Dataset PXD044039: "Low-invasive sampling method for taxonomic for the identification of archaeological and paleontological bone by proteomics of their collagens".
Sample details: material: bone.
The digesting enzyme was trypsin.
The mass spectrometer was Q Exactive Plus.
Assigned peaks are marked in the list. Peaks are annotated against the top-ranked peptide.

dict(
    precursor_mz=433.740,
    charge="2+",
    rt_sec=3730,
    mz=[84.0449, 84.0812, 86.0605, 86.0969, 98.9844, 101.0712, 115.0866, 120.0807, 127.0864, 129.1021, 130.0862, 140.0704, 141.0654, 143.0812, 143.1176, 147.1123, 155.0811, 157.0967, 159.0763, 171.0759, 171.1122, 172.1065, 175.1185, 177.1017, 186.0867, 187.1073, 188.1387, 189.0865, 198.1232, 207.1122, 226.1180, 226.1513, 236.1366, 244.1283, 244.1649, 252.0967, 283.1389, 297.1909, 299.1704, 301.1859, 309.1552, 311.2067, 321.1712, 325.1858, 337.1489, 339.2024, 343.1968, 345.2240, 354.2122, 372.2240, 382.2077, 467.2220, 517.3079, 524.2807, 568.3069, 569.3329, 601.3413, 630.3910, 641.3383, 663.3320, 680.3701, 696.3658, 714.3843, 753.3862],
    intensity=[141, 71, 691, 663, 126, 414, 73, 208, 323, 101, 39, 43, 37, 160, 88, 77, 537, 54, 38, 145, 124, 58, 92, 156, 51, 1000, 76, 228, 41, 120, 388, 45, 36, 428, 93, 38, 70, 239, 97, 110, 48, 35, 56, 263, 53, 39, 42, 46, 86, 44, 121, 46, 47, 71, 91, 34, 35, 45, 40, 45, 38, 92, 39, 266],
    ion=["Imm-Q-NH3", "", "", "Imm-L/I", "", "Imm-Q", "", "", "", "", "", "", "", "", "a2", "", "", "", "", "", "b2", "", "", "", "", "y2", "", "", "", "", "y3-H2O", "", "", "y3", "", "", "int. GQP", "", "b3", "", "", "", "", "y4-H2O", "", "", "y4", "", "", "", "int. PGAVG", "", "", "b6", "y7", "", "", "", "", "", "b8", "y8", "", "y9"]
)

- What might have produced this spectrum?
  1. IGQPGAVGPA - 0.99

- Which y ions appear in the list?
  y2, y3, y4, y7, y8 and y9.

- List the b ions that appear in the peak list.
  b2, b3, b6 and b8.

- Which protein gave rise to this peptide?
  Collagen alpha-2(I) chain (COL1A2, P02465, Bos taurus), residues 1066 to 1075.

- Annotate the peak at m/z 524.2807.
  It is b6 at m/z 524.2807: the first 6 residues (IGQPGA), charge 1+.